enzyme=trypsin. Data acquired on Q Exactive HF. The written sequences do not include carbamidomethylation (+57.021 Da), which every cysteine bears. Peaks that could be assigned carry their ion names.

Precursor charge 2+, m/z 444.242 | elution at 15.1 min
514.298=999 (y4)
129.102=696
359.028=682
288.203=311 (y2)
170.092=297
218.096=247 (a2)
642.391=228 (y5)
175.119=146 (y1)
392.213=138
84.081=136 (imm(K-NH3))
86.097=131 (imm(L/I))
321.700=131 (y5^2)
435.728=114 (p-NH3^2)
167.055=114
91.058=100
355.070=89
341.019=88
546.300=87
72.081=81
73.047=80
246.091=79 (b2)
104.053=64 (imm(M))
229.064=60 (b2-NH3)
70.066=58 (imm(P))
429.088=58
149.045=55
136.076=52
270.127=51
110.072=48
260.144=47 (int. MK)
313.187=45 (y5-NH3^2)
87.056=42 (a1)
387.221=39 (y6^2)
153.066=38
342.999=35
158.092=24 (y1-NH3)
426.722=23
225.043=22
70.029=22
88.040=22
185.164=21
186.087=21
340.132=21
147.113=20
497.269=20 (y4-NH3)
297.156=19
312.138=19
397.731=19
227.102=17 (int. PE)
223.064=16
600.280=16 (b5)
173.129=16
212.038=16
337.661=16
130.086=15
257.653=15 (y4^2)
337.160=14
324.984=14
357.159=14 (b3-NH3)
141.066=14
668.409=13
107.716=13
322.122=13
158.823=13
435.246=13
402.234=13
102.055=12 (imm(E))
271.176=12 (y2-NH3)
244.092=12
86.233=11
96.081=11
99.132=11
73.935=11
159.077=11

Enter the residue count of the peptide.
The peptide has 7 residues.

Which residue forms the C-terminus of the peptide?
R, arginine.

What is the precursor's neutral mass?
Mass (neutral) 886.469 Da, computed as (m/z − 1.00728) × 2.

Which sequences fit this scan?
NMKPEIR
Estimated confidence: 99%
Next best: none

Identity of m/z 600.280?
The ion observed at m/z 600.280 is b5. It represents the first 5 residues (NMKPE), charge 1+.

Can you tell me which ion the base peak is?
m/z 514.298 is due to y4, that is, the last 4 residues (PEIR), charge 1+.